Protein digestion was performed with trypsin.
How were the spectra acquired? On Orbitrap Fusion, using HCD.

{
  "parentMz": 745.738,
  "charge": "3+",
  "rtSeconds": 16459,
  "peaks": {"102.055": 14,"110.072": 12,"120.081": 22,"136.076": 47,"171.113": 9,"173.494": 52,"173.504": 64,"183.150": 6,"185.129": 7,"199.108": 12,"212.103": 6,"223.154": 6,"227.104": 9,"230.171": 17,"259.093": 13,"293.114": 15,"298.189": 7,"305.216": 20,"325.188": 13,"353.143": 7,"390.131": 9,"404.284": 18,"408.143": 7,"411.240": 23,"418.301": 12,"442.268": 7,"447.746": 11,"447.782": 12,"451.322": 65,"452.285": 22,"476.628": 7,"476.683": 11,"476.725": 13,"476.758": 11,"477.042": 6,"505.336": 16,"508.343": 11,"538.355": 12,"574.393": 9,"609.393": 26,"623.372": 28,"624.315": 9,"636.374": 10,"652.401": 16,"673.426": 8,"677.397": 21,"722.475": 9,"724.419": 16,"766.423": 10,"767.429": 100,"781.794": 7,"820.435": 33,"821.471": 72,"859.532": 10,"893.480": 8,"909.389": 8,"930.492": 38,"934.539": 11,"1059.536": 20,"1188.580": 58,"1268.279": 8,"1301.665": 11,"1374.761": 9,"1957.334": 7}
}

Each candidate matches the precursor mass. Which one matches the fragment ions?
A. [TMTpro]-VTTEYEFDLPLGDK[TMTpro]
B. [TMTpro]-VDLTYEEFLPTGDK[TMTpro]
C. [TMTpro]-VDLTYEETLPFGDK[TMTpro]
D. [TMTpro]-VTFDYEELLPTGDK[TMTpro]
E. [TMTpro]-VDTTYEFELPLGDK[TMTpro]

[TMTpro]-VTFDYEELLPTGDK[TMTpro], choice D.

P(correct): 99%
Interpreted peaks: 451.322 is y1 +K[TMTpro]; 623.372 is y3 +GD; 724.419 is y4 +T; 821.471 is y5 +P; 411.240 is y5^2; 404.284 is b1 +[TMTpro]-V; 505.336 is b2 +T; 652.401 is b3 +F; 767.429 is b4 +D; 930.492 is b5 +Y; 1059.536 is b6 +E; 1188.580 is b7 +E; 1301.665 is b8 +L; 171.113 is internal-PT-CO; 199.108 is internal-PT; 259.093 is internal-EE; 293.114 is internal-YE; 390.131 is internal-DYE-H2O; 408.143 is internal-DYE; 102.055 is E immonium; 120.081 is F immonium; 136.076 is Y immonium; 305.216 is cleaved tag
Probable second peptide in the scan: [TMTpro]-FPQPLNMLEHLASK[TMTpro] [z=3] - 538.355 is y2; 609.393 is y3; 677.397 is b3; 722.475 is y4; 859.532 is y5